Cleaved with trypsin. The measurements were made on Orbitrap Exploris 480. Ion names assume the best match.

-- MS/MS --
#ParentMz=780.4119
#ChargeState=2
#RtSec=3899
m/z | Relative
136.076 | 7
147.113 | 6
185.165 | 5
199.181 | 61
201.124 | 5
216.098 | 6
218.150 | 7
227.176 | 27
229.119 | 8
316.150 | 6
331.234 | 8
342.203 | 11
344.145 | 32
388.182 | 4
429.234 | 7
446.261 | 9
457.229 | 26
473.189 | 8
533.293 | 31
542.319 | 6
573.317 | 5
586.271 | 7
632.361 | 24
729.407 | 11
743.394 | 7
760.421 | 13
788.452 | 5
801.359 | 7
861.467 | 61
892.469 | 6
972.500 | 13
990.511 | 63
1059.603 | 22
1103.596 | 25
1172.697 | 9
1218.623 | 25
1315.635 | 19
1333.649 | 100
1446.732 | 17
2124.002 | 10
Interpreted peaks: 147.113 is y1 +K; 218.150 is y2 +A; 331.234 is y3 +L; 446.261 is y4 +D; 533.293 is y5 +S; 632.361 is y6 +V; 760.421 is y7 +Q; 861.467 is y8 +T; 990.511 is y9 +E; 1103.596 is y10 +L; 1218.623 is y11 +D; 1333.649 is y12 +D; 1446.732 is y13 +L; 227.176 is b2 +IL; 342.203 is b3 +D; 457.229 is b4 +D; 201.124 is y2-NH3; 429.234 is y4-NH3; 743.394 is y7-NH3; 972.500 is y9-H2O; 1315.635 is y12-H2O; 199.181 is a2; 229.119 is internal LD; 316.150 is internal SDL; 344.145 is internal LDD; 473.189 is internal DDLE
Proposed peptides:
  ILDDLETQVSDLAK (99%)
PTMs: none
Elemental formula: C67H114N16O26
Calculated mass: 1558.8090 Da
Mass error: +0.1 ppm
Intensity explained: 85%
Bonds covered: 13 of 13
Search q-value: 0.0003
Precursor neutral mass: 1558.809 Da
Order taken from the database: none